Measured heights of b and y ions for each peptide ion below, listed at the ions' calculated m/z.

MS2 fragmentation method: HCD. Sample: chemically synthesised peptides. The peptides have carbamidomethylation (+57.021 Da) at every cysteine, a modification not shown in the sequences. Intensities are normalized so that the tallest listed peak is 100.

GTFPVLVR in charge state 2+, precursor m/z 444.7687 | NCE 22
159.076 [7] [b(2)+]  175.119 [2] [y(1)+]  243.674 [1] [y(4)++]  274.187 [2] [y(2)+]  292.200 [72] [y(5)++]  306.145 [2] [b(3)+]  365.734 [58] [y(6)++]  387.271 [6] [y(3)+]  403.198 [1] [b(4)+]  416.258 [1] [y(7)++]
486.340 [8] [y(4)+]  502.266 [1] [b(5)+]  583.393 [100] [y(5)+]  615.350 [1] [b(6)+]  714.419 [1] [b(7)+]  730.461 [13] [y(6)+]

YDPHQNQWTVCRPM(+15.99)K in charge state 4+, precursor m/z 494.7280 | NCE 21
147.113 [1] [y(1)+]  279.098 [28] [b(2)+]  378.159 [1] [b(6)++]  442.188 [1] [b(7)++]  454.228 [6] [y(7)++]  534.254 [7] [y(12)+++]  547.268 [8] [y(8)++]  561.588 [8] [b(13)+++]  566.605 [100] [y(13)+++]  604.947 [12] [y(14)+++]
732.348 [2] [y(11)++]

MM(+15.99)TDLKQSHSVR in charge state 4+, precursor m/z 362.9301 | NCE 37
175.119 [100] [y(1)+]  249.643 [7] [y(4)++]  274.187 [7] [y(2)+]  293.159 [7] [y(5)++]  361.219 [38] [y(3)+]  380.131 [6] [b(3)+]  421.236 [13] [y(7)++]  498.278 [18] [y(4)+]  585.310 [32] [y(5)+]  659.333 [6] [y(11)++]
713.369 [25] [y(6)+]  841.464 [6] [y(7)+]

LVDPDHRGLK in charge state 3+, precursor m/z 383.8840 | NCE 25
147.113 [15] [y(1)+]  213.160 [16] [b(2)+]  305.693 [23] [y(5)++]  328.187 [3] [b(3)+]  363.206 [5] [y(6)++]  411.733 [100] [y(7)++]  469.246 [71] [y(8)++]  518.780 [42] [y(9)++]  610.378 [7] [y(5)+]

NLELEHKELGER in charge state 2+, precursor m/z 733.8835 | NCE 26
175.119 [39] [y(1)+]  228.134 [70] [b(2)+]  357.177 [59] [b(3)+]  361.183 [10] [y(3)+]  470.261 [26] [b(4)+]  474.267 [39] [y(4)+]  555.799 [65] [y(9)++]  599.304 [26] [b(5)+]  603.310 [59] [y(5)+]  620.320 [81] [y(10)++]
676.862 [54] [y(11)++]  731.405 [51] [y(6)+]  736.362 [26] [b(6)+]  864.457 [32] [b(7)+]  868.464 [100] [y(7)+]  993.500 [30] [b(8)+]  997.506 [71] [y(8)+]  1106.584 [8] [b(9)+]  1110.590 [57] [y(9)+]  1239.633 [47] [y(10)+]
1292.648 [20] [b(11)+]

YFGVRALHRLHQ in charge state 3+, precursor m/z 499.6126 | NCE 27
147.076 [12] [y(1)+]  311.139 [5] [b(2)+]  345.693 [2] [y(5)++]  368.160 [1] [b(3)+]  515.805 [1] [y(8)++]  550.809 [3] [b(9)++]  553.320 [2] [y(4)+]  565.339 [2] [y(9)++]  593.849 [100] [y(10)++]  607.351 [2] [b(10)++]
667.384 [65] [y(11)++]  675.881 [37] [b(11)++]  690.379 [2] [y(5)+]  807.451 [1] [b(7)+]

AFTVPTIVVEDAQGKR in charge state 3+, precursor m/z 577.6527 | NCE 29
175.119 [3] [y(1)+]  219.113 [12] [b(2)+]  280.169 [1] [y(5)++]  303.214 [1] [y(2)+]  320.160 [10] [b(3)+]  337.683 [1] [y(6)++]  360.235 [2] [y(3)+]  419.229 [1] [b(4)+]  451.738 [1] [y(8)++]  488.294 [2] [y(4)+]
501.272 [2] [y(9)++]  557.814 [5] [y(10)++]  559.331 [5] [y(5)+]  608.338 [4] [y(11)++]  656.865 [100] [y(12)++]  674.358 [5] [y(6)+]  706.399 [9] [y(13)++]  756.923 [12] [y(14)++]  803.401 [10] [y(7)+]  830.457 [1] [y(15)++]
902.469 [12] [y(8)+]  1001.537 [10] [y(9)+]  1114.621 [3] [y(10)+]  1215.669 [1] [y(11)+]  1312.722 [3] [y(12)+]

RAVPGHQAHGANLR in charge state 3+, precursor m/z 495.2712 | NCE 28
175.119 [19] [y(1)+]  309.677 [25] [b(6)++]  334.185 [57] [y(6)++]  369.704 [23] [y(7)++]  373.706 [100] [b(7)++]  409.225 [68] [b(8)++]  433.733 [23] [y(8)++]  477.754 [42] [b(9)++]  481.288 [24] [b(5)+]  530.305 [82] [y(5)+]
579.300 [35] [y(11)++]  618.347 [71] [b(6)+]  664.353 [16] [y(13)++]  667.363 [84] [y(6)+]  738.401 [60] [y(7)+]  746.406 [15] [b(7)+]  817.443 [19] [b(8)+]  866.459 [23] [y(8)+]

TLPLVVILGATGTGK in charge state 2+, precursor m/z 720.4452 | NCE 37
147.113 [4] [y(1)+]  204.134 [14] [y(2)+]  215.139 [20] [b(2)+]  305.182 [17] [y(3)+]  312.192 [11] [b(3)+]  362.203 [29] [y(4)+]  425.276 [3] [b(4)+]  463.251 [39] [y(5)+]  524.344 [4] [b(5)+]  534.288 [21] [y(6)+]
591.310 [100] [y(7)+]  613.379 [2] [y(13)++]  623.413 [4] [b(6)+]  704.394 [72] [y(8)+]  736.497 [1] [b(7)+]  817.478 [57] [y(9)+]  916.546 [66] [y(10)+]  1015.615 [44] [y(11)+]  1128.699 [9] [y(12)+]  1225.751 [13] [y(13)+]

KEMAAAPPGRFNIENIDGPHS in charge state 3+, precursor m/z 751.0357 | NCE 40
106.050 [4] [y(1)+]  243.109 [100] [y(2)+]  258.145 [41] [b(2)+]  340.162 [49] [y(3)+]  389.185 [13] [b(3)+]  397.183 [92] [y(4)+]  460.222 [14] [b(4)+]  512.210 [24] [y(5)+]  531.260 [12] [b(5)+]  578.800 [4] [b(11)++]
602.297 [16] [b(6)+]  625.294 [6] [y(6)+]  739.337 [8] [y(7)+]  776.879 [5] [y(14)++]  825.405 [11] [y(15)++]  868.380 [8] [y(8)+]  1156.593 [15] [b(11)+]

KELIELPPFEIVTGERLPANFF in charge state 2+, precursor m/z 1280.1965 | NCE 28
258.145 [7] [b(2)+]  371.229 [14] [b(3)+]  484.313 [16] [b(4)+]  613.356 [30] [b(5)+]  726.440 [100] [b(6)+]  823.492 [8] [b(7)+]  864.473 [3] [y(7)+]  868.954 [1] [y(15)++]  917.480 [38] [y(16)++]  920.545 [1] [b(8)+]
926.514 [1] [b(16)++]  974.022 [1] [y(17)++]  983.056 [1] [b(17)++]  993.515 [1] [y(8)+]  1031.583 [1] [b(18)++]  1050.537 [4] [y(9)+]  1067.101 [1] [b(19)++]  1067.614 [2] [b(9)+]  1124.123 [2] [b(20)++]  1151.584 [5] [y(10)+]
1196.656 [2] [b(10)+]  1197.657 [3] [b(21)++]  1216.149 [1] [y(21)++]  1250.653 [3] [y(11)+]  1309.740 [1] [b(11)+]  1363.737 [2] [y(12)+]  1408.809 [1] [b(12)+]  1492.779 [1] [y(13)+]

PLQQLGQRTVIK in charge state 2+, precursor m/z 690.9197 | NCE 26
147.113 [67] [y(1)+]  211.144 [13] [b(2)+]  260.197 [61] [y(2)+]  339.203 [31] [b(3)+]  467.261 [29] [b(4)+]  511.791 [36] [b(9)++]  561.325 [100] [b(10)++]  580.345 [31] [b(5)+]  585.851 [89] [y(10)++]  617.867 [70] [b(11)++]
642.393 [48] [y(11)++]  801.494 [75] [y(7)+]  914.578 [39] [y(8)+]  1022.574 [10] [b(9)+]  1042.637 [29] [y(9)+]  1121.643 [80] [b(10)+]  1170.695 [18] [y(10)+]  1234.727 [36] [b(11)+]

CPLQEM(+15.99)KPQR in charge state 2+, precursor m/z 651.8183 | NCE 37
175.119 [59] [y(1)+]  258.091 [15] [b(2)+]  371.175 [100] [b(3)+]  400.230 [83] [y(3)+]  499.233 [11] [b(4)+]  528.325 [28] [y(4)+]  571.803 [31] [y(9)++]  675.361 [9] [y(5)+]  804.403 [34] [y(6)+]  932.462 [37] [y(7)+]
1045.546 [10] [y(8)+]

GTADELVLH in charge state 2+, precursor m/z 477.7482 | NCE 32
156.077 [100] [y(1)+]  159.076 [38] [b(2)+]  269.161 [68] [y(2)+]  345.140 [3] [b(4)+]  368.229 [28] [y(3)+]  481.313 [23] [y(4)+]  610.356 [25] [y(5)+]  725.383 [39] [y(6)+]  796.420 [37] [y(7)+]